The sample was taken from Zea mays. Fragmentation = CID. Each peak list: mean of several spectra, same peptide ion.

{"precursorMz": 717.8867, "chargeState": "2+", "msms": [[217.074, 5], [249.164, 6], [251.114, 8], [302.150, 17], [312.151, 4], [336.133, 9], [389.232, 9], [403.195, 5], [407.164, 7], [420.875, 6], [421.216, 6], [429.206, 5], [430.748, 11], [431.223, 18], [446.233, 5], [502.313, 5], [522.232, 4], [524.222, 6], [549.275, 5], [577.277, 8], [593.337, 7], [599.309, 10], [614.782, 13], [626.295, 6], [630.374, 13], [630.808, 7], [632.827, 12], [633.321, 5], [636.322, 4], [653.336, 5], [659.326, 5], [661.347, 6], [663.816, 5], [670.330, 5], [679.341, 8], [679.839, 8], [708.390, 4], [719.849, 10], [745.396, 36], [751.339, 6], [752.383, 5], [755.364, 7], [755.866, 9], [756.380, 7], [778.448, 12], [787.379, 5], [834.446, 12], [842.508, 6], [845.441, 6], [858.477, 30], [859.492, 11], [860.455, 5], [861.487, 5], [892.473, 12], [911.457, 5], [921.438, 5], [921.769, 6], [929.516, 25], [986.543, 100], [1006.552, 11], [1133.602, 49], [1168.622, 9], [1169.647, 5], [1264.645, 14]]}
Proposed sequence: AVMFGAIDQLLEK
Est. probability: 0.99
PTMs: none
Formula: C65H107N15O19S
Calculated mass: 1433.7588 Da
Intensity explained: 53%
Backbone bonds with an ion: 9 of 12
Residues whose order the peaks leave open: A1-V2, L11-K13
Ion assignments: 302.150: b3, 336.133: internal MFG, 389.232: y3, 407.164: internal MFGA, 502.313: y4, 549.275: a6, 577.277: b6, 630.374: y5, 632.827: y11²⁺, 633.321: y11²⁺ M+1, 745.396: y6, 787.379: b8-H2O, 858.477: y7, 859.492: y7 M+1, 929.516: y8, 986.543: y9, 1133.602: y10, 1264.645: y11